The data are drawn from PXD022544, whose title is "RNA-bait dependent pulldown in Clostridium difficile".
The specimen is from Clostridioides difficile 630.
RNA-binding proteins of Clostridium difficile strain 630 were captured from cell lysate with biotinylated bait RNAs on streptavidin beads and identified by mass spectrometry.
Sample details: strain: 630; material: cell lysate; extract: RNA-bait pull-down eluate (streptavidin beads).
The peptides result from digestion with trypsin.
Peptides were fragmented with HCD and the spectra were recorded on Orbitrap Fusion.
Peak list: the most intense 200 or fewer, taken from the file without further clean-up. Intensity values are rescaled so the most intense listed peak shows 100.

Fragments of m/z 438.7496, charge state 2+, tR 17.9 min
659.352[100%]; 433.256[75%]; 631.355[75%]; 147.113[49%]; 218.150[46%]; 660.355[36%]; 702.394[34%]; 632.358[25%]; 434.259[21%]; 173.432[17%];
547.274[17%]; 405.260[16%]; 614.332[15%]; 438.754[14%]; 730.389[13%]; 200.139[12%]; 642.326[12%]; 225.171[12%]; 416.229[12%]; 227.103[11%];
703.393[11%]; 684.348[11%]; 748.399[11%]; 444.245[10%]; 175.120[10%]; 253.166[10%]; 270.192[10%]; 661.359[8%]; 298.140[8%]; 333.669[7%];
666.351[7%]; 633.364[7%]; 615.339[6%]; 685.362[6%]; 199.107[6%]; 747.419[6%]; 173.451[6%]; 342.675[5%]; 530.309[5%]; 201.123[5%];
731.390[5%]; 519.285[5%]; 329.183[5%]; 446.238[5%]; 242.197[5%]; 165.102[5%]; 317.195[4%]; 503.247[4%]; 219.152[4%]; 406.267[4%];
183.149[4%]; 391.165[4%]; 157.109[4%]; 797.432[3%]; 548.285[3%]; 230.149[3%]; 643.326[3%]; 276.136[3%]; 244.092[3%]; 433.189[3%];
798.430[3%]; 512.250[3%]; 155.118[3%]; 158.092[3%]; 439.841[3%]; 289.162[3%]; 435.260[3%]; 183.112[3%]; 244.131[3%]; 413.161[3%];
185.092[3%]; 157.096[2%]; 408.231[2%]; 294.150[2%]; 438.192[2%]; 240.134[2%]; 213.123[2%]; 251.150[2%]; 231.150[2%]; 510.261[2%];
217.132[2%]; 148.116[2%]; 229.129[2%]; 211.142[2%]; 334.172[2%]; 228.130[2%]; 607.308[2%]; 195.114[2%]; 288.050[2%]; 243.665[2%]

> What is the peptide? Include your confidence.
RLYPEAK 98%

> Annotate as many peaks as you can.
147.113 = y1; 218.150 = y2; 444.245 = y4; 607.308 = y5; 270.192 = b2; 433.256 = b3; 530.309 = b4; 659.352 = b5; 730.389 = b6; 200.139 = y2-H2O; 201.123 = y2-NH3; 329.183 = y3-H2O; 253.166 = b2-NH3; 416.229 = b3-NH3; 642.326 = b5-NH3; 242.197 = a2; 405.260 = a3; 631.355 = a5; 702.394 = a6; 438.754 = parent++; 199.107 = int PE-CO; 227.103 = int PE; 298.140 = int PEA; 503.247 = int LYPE; 148.116 = y1 13C; 219.152 = y2 13C; 406.267 = a3 13C; 434.259 = b3 13C; 435.260 = b3 13C2; 632.358 = a5 13C; 633.364 = a5 13C2; 643.326 = b5-NH3 13C; 660.355 = b5 13C; 661.359 = b5 13C2; 703.393 = a6 13C; 731.390 = b6 13C

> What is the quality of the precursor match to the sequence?
That is an error of -2.1 ppm, since the calculated m/z is 438.7505.

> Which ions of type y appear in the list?
y1, y2, y4 and y5.

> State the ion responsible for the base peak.
For m/z 659.352, the assignment is b5: the first 5 residues (RLYPE), charge 1+.

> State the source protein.
Threonine--tRNA ligase (thrS, Q189B8), residues 85 to 91.